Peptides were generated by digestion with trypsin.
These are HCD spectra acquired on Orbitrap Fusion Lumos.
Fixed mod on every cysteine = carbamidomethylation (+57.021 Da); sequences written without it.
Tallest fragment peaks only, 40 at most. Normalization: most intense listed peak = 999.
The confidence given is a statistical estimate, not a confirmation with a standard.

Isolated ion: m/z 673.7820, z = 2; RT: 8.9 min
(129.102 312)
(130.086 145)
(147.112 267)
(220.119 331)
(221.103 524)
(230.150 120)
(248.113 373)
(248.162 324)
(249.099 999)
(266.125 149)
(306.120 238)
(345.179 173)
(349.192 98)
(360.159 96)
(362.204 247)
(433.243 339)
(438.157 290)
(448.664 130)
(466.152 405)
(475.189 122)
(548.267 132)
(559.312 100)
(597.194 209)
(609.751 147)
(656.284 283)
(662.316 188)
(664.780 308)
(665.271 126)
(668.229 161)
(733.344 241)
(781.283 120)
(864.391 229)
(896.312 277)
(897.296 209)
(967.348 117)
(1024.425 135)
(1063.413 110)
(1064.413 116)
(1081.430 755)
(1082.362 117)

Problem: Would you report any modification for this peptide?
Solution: No, none to report.

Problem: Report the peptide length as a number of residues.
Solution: Length: 12 residues.

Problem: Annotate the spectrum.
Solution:
147.112 y(1)
248.162 y(2)
362.204 y(3)
433.243 y(4)
548.267 y(5)
662.316 y(6)
733.344 y(7)
864.391 y(8)
1024.425 y(9)
1081.430 y(10)
609.751 y(11) 2+
266.125 b(2)
129.102 y(1)-H2O
130.086 y(1)-NH3
230.150 y(2)-H2O
345.179 y(3)-NH3
1063.413 y(10)-H2O
1064.413 y(10)-NH3
248.113 b(2)-H2O
249.099 b(2)-NH3
306.120 b(3)-NH3
466.152 b(4)-NH3
597.194 b(5)-NH3
668.229 b(6)-NH3
781.283 b(7)-H2O
896.312 b(8)-H2O
897.296 b(8)-NH3
448.664 b(8)-H2O 2+
967.348 b(9)-H2O
1082.362 b(10)-NH3
664.780 precursor-H2O 2+
665.271 precursor-NH3 2+

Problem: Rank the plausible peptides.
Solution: QHGCMANDANTK (99%)